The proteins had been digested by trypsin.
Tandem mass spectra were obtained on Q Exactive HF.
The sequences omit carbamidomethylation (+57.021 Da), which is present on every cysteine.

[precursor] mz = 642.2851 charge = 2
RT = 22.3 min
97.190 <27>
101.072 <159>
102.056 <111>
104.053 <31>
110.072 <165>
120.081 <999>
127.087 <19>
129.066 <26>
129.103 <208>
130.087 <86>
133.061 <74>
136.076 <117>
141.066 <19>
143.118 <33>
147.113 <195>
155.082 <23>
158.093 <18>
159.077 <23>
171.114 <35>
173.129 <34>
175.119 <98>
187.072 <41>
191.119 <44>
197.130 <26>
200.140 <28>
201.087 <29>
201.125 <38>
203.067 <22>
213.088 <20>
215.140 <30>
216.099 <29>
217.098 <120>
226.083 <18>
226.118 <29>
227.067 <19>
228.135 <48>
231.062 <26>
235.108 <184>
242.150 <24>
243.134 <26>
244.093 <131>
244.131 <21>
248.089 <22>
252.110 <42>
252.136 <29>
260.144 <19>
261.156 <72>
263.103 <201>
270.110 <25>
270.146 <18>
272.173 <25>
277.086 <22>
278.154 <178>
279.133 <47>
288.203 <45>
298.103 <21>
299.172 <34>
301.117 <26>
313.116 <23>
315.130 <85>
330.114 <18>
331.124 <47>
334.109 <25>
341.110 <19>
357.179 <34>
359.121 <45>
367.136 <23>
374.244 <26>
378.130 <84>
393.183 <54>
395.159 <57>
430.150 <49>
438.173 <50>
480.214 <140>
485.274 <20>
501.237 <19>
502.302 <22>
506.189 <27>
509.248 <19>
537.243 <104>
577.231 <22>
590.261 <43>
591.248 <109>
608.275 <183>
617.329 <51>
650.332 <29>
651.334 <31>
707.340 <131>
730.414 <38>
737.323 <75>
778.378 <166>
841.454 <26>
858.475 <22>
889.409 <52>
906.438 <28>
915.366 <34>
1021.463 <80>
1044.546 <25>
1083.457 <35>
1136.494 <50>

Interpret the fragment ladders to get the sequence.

In neutral form, the 2+ precursor at m/z 642.2851 has a mass of 1282.556 Da.

y ions, from the C-terminus, starting at water plus a proton (19.018):
y1 147.113: +128.095 = K
y2 278.154: +131.041 = M
y3 393.183: +115.029 = D
y4 480.214: +87.031 = S
y5 608.275: +128.061 = Q
y6 707.340: +99.065 = V
y7 778.378: +71.038 = A
y8 906.438: +128.060 = Q
y9 1021.463: +115.025 = D
y10 1136.494: +115.031 = D
From the final y ion to the whole peptide (MH+): 147.07 = F

b series, reading in from the N-terminus, initial value a proton (1.007):
b2 263.103: +262.096 = a gap, perhaps D + F, or M + M
b3 378.130: +115.027 = D
b4 506.189: +128.059 = Q
b5 577.231: +71.042 = A

Peptide match FDDQAVQSDMK; calc. mass 1282.550 Da.

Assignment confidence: almost certain
Marked peaks: 101.072: immonium Q, 104.053: immonium M, 120.081: immonium F, 129.103: y1-H2O+, 130.087: y1-NH3+, 143.118: internal AV-CO, 147.113: y1+, 171.114: internal AV, 200.140: internal VQ-CO, 203.067: internal SD, 216.099: internal QS, 228.135: internal VQ, 231.062: internal DD, 235.108: a2+, 244.093: internal DQ, 260.144: y2-H2O+, 263.103: b2+, 278.154: y2+, 299.172: internal QAV, 313.116: internal QSD-H2O, 315.130: internal DQA, 331.124: internal QSD, 334.109: internal SDM, 359.121: internal DDQ, 378.130: b3+, 393.183: y3+, 480.214: y4+, 506.189: b4+, 577.231: b5+, 590.261: y5-H2O+, 591.248: y5-NH3+, 608.275: y5+, 707.340: y6+, 778.378: y7+, 889.409: y8-NH3+, 906.438: y8+, 1021.463: y9+, 1136.494: y10+